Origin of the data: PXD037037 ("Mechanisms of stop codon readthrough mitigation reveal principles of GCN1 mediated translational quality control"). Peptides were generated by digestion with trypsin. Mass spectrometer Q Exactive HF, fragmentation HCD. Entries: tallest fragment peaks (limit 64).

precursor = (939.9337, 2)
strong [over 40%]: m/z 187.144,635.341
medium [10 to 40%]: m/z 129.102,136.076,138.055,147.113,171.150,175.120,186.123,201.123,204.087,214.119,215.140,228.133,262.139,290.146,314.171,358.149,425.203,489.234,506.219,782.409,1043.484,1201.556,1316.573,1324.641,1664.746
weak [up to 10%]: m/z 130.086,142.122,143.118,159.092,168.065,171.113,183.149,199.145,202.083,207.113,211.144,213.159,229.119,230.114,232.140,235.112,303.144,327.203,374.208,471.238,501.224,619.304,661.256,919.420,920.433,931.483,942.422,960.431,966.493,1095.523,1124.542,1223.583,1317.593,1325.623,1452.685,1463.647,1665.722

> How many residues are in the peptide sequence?
Peptide length = 17 residues.

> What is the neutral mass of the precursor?
Neutral mass = 2 × (m/z − 1.00728) = 1877.853 Da.

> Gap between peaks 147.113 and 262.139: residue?
Difference 115.026, in line with aspartate (D) (residue mass 115.027).

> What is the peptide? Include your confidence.
TIGGSFDGTTC[Carbamidomethyl]FPLYDK
Match probability: 99%

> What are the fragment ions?
* 129.102 = y1-H2O
* 130.086 = y1-NH3
* 136.076 = Imm-Y
* 143.118 = int IG-CO
* 147.113 = y1
* 171.113 = int IG
* 183.149 = int PL-CO
* 187.144 = a2
* 202.083 = int GGS
* 211.144 = int PL
* 215.140 = b2
* 228.133 = int IGG
* 262.139 = y2
* 374.208 = int PLY
* 425.203 = y3
* 489.234 = int PLYD
* 635.341 = y5
* 782.409 = y6
* 919.420 = b10-H2O
* 1043.484 = y8
* 1201.556 = y10
* 1316.573 = y11
* 1463.647 = y12